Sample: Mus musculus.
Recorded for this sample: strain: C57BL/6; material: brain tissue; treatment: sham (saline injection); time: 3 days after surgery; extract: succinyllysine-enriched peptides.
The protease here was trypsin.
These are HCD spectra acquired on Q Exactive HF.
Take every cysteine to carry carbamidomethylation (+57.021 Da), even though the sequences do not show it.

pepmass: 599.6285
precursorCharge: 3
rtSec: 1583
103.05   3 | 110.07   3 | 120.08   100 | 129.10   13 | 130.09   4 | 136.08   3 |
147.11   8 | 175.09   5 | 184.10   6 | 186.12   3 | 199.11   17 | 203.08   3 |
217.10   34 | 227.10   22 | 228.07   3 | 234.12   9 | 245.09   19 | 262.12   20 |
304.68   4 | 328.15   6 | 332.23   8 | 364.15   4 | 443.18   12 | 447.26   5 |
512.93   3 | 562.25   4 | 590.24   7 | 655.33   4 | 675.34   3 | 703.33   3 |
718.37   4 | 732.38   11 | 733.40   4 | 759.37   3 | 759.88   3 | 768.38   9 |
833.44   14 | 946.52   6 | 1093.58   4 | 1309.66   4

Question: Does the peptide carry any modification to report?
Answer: Yes, the peptide is modified: succinylation on K11.

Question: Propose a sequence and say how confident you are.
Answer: FNPETDFLTGK[Succinyl]DGKK, 99%

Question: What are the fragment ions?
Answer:
120.08 → immonium F
129.10 → y1-H2O
130.09 → y1-NH3
147.11 → y1
186.12 → int GK
199.11 → int PE-CO
227.10 → int PE
234.12 → a2
245.09 → b2-NH3
262.12 → b2
328.15 → int PET
332.23 → y3
364.15 → int TDF
443.18 → int PETD
447.26 → y4
590.24 → int PETDF
655.33 → y11^2
703.33 → int PETDFL
732.38 → y6
759.37 → y13-H2O^2
759.88 → y13-NH3^2
768.38 → y13^2
833.44 → y7
946.52 → y8
1093.58 → y9
1309.66 → y11

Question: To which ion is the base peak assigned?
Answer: The peak at m/z 120.08 is immonium F: the immonium ion of phenylalanine.

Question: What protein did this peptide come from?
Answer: Aconitate hydratase, mitochondrial (Aco2, Q99KI0), residues 507 to 521.